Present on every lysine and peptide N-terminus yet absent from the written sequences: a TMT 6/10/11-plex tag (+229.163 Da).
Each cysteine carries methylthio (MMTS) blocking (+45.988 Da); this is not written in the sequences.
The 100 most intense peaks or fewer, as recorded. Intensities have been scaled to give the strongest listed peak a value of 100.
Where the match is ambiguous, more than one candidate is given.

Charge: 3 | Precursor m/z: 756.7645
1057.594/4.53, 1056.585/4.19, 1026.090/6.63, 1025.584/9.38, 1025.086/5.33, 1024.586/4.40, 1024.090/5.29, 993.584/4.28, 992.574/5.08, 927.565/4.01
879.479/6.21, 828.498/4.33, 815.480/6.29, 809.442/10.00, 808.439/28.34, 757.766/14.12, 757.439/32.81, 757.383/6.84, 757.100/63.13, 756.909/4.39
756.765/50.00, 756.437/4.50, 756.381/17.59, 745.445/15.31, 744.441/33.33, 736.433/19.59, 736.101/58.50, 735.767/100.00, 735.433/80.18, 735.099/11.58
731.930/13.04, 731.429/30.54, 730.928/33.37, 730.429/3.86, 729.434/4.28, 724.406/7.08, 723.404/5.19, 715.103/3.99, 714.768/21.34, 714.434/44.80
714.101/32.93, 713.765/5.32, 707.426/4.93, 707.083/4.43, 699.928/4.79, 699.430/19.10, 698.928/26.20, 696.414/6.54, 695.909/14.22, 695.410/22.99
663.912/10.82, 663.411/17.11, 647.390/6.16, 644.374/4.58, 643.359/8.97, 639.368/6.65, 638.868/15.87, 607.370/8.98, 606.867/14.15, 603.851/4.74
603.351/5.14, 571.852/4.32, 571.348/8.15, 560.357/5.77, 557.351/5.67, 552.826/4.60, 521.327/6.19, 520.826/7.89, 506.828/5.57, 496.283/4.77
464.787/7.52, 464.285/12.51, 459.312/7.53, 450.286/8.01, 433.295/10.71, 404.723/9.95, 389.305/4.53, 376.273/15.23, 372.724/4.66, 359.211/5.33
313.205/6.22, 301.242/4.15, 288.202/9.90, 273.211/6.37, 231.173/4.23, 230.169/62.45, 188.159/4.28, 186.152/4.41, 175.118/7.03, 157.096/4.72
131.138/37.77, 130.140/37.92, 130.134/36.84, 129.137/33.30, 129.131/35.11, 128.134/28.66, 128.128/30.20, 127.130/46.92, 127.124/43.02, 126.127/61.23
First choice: M[+15.9949]QKEITALAPSTM[+15.9949]K [0.99]
Chemical formula: C90[13C]12H177N20[15N]3O29S2; Calculated mass: 2267.2838 Da; Error: -5.3 ppm; Explained intensity: 70%; Bond coverage: 7 of 13; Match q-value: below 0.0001; Order not fixed by the main ion series: M1-E4, P10-M13
Identified fragments: reporter 126.13; reporter 127.12; reporter 127.13; reporter 128.13; reporter 128.13; reporter 129.13; reporter 129.14; reporter 130.13; reporter 130.14; reporter 131.14; intact tag 230.17; intact tag M+1 231.17; y5-CH4SO++ 372.72; y1 376.27; y5++ 404.72; y2-CH4SO 459.31; b4++ 496.28; b5++ 552.83; y3-CH4SO 560.36; b6++ 603.35; b6++ M+1 603.85; b7++ 638.87; b7++ M+1 639.37; y4-CH4SO 647.39; b8++ 695.41; b8++ M+1 695.91; b8++ M+2 696.41; b9++ 730.93; b9++ M+1 731.43; b9++ M+2 731.93; parent-CH4SO+++ 735.43; parent-CH4SO+++ M+1 735.77; parent-CH4SO+++ M+2 736.10; parent-CH4SO+++ M+3 736.43; y5-CH4SO 744.44; y5-CH4SO M+1 745.45; parent+++ 756.77; parent+++ M+1 757.10; parent+++ M+2 757.44; y5 808.44; y5 M+1 809.44; y6-CH4SO 815.48; y6 879.48; b4-CH4SO 927.57

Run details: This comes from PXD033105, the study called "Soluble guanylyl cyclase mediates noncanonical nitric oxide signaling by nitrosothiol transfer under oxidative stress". The study covers Mus musculus and Rattus norvegicus. Protease: trypsin. MS/MS acquired on Q Exactive HF.